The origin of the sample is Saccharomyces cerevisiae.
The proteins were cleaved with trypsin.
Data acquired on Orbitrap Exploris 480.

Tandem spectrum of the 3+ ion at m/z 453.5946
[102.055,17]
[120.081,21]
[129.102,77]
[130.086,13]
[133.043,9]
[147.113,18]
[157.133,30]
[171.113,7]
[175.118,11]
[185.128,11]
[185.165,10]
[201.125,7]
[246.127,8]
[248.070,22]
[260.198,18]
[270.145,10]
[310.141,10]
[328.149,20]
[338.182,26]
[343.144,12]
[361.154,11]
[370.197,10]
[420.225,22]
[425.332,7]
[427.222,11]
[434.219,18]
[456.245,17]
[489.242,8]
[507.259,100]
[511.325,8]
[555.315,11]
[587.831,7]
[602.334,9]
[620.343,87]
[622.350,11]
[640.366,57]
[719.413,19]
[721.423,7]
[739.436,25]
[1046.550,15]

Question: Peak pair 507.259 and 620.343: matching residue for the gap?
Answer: The distance between the peaks is 113.084, which fits the residue mass of leucine or isoleucine (L/I), 113.084.

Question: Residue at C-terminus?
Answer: That is lysine (K).

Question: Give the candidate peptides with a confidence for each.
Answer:
1. ALKPTEVLSC[Carbamidomethyl]LK, 99%

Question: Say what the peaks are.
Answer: 102.055 (imm. E), 129.102 (y1-H2O), 130.086 (y1-NH3), 133.043 (imm. C(cam)), 147.113 (y1), 157.133 (a2), 185.128 (b2), 201.125 (int(LS)), 248.070 (int(SC[Carbamidomethyl])), 260.198 (y2), 310.141 (int(PTE-H2O)), 328.149 (int(PTE)), 343.144 (int(LSC[Carbamidomethyl]-H2O)), 361.154 (int(LSC[Carbamidomethyl])), 420.225 (y3), 427.222 (int(PTEV)), 456.245 (int(KPTE)), 507.259 (y4), 511.325 (b5), 587.831 (y10(2+)), 602.334 (y5-H2O), 620.343 (y5), 622.350 (b6-H2O), 640.366 (b6), 719.413 (y6), 721.423 (b7-H2O), 739.436 (b7), 1046.550 (y9)

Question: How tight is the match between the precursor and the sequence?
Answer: The computed m/z is 453.5953; the error is therefore -1.4 ppm.

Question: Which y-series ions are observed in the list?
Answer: y1, y2, y3, y4, y5, y6, y9 and y10.

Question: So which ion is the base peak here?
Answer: m/z: 507.259 | Ion: y4 | Description: the last 4 residues (SCLK), charge 1+

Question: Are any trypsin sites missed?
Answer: Missed sites: 0.